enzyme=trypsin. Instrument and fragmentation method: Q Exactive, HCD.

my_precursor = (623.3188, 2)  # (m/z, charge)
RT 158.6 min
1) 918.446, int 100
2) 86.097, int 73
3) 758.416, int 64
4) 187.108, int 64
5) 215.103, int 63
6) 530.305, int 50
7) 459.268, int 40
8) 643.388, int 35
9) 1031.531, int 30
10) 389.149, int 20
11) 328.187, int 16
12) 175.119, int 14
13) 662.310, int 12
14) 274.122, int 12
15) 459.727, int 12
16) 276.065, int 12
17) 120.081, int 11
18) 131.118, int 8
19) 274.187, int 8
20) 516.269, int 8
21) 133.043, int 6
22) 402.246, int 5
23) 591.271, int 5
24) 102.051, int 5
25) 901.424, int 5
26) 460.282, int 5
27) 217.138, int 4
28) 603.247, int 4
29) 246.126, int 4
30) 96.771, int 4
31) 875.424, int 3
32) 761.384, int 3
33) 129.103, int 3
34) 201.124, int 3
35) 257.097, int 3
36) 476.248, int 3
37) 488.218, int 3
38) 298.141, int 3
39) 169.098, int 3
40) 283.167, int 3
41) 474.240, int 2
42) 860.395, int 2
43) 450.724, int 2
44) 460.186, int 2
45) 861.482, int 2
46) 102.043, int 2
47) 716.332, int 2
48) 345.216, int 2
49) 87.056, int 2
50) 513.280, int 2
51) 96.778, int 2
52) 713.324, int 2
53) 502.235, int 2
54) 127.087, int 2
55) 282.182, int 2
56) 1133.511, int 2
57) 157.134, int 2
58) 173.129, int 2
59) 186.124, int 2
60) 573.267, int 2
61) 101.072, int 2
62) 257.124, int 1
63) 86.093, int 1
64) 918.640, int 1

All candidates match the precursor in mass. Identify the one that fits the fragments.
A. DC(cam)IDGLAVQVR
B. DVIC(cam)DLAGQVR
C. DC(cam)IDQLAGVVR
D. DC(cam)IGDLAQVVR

Option: B; peptide: DVIC(cam)DLAGQVR. b and y ions with a match: 5 for A, 16 for B, 4 for C and 4 for D.

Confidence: 99%
What each peak is:
| m/z | ion |
|---|---|
| 918.446 | y8+ |
| 86.097 | imm. L/I |
| 758.416 | y7+ |
| 187.108 | a2+ |
| 215.103 | b2+ |
| 530.305 | y5+ |
| 459.268 | y4+ |
| 643.388 | y6+ |
| 1031.531 | y9+ |
| 389.149 | internal-IC(cam)D |
| 328.187 | b3+ |
| 175.119 | y1+ |
| 274.122 | internal-IC(cam) |
| 459.727 | y8++ |
| 276.065 | internal-C(cam)D |
| 274.187 | y2+ |
| 516.269 | y9++ |
| 133.043 | imm. C(cam) |
| 402.246 | y3+ |
| 901.424 | y8-NH3+ |
| 603.247 | b5+ |
| 246.126 | internal-IC(cam)-CO |
| 488.218 | b4+ |
| 450.724 | y8-H2O++ |
| 460.186 | internal-C(cam)DLA |
| 716.332 | b6+ |
| 513.280 | y5-NH3+ |
| 502.235 | internal-IC(cam)DL |
| 101.072 | imm. Q |
| 257.124 | internal-AGQ |